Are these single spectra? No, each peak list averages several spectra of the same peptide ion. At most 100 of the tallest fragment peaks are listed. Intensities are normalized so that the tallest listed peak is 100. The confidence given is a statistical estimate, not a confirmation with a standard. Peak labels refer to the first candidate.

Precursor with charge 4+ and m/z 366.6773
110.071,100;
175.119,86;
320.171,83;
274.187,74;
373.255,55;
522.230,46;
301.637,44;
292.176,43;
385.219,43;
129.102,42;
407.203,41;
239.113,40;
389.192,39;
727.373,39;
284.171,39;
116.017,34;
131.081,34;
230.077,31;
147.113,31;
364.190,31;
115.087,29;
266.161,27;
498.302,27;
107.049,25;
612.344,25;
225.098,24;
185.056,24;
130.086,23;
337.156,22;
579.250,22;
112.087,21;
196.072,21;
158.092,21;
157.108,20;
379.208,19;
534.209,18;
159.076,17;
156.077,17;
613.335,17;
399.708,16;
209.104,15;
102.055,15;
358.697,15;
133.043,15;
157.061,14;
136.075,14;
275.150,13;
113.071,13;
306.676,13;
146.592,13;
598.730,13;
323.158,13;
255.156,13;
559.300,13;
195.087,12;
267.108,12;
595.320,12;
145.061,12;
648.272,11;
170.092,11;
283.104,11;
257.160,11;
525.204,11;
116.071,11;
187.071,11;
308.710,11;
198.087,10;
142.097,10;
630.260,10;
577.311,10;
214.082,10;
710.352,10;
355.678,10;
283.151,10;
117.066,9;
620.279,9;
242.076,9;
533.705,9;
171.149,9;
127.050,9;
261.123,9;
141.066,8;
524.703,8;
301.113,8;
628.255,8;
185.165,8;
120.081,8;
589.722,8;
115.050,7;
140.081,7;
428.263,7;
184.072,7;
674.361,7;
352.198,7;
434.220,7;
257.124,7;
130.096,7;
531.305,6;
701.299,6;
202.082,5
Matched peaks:
m/z 147.113: y1 +K
m/z 284.171: y2 +H
m/z 385.219: y3 +T
m/z 498.302: y4 +L
m/z 612.344: y5 +N
m/z 306.676: y5^2
m/z 727.373: y6 +N[Deamidated]
m/z 364.190: y6^2
m/z 399.708: y7^2 +A
m/z 320.171: b2 +RY
m/z 407.203: b3 +S
m/z 522.230: b4 +D
m/z 579.250: b5 +G
m/z 129.102: y1-H2O
m/z 130.086: y1-NH3
m/z 266.161: y2-H2O
m/z 595.320: y5-NH3
m/z 710.352: y6-NH3
m/z 355.678: y6-NH3^2
m/z 434.220: y8-H2O^2
m/z 389.192: b3-H2O
m/z 648.272: b6-H2O
m/z 292.176: a2
m/z 379.208: a3
m/z 301.113: AN[Deamidated]N internal
m/z 352.198: LTH internal
m/z 110.071: imm. H
m/z 112.087: imm. R-NH3
m/z 136.075: imm. Y
Putative IDs:
#1 RYSDGSAN[Deamidated]NLTHK [probable, 90%]
#2 RYSDGSANN[Deamidated]LTHK [unlikely, 10%]
Mods: deamidation on N8
Monoisotopic mass: 1462.6801 Da
Intensity explained: 42%
Cleavages seen: 11 of 12
Protein: Ribonucleoside-diphosphate reductase 1 subunit alpha (nrdA, P00452)
Position in protein: 530-542

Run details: The sample analysed here came from Escherichia coli. How were the ions fragmented? By HCD.